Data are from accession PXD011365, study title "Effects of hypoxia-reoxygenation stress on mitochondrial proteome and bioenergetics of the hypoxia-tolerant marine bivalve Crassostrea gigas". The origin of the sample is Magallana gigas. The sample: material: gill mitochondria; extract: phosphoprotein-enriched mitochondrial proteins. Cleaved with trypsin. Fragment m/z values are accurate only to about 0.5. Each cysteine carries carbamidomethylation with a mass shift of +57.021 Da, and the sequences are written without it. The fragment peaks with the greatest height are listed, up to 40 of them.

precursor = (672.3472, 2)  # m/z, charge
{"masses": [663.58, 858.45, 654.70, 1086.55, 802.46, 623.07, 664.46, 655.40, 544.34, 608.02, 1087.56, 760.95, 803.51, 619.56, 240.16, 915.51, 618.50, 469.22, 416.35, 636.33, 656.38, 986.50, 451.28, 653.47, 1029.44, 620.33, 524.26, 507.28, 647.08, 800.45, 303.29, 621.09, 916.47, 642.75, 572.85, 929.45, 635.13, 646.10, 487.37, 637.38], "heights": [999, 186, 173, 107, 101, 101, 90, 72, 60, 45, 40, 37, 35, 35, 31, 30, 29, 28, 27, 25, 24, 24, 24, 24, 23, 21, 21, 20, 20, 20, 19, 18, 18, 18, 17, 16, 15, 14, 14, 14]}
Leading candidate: EKGNLEEQIQR (99%)
Modifications: none
Molecular formula: C55H94N18O21
Calculated mass: 1342.6841 Da
Explained intensity: 63%
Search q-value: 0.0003
Peak annotations: [(240.16, "b2-H2O"), (303.29, "y2"), (416.35, "y3"), (524.26, "b5-H2O"), (544.34, "y4"), (608.02, "y10++"), (653.47, "b6-H2O"), (655.40, "y5-H2O"), (663.58, "parent-H2O++"), (800.45, "b7"), (802.46, "y6"), (803.51, "y6 iso1"), (915.51, "y7"), (916.47, "y7 iso1"), (1029.44, "y8"), (1086.55, "y9"), (1087.56, "y9 iso1")]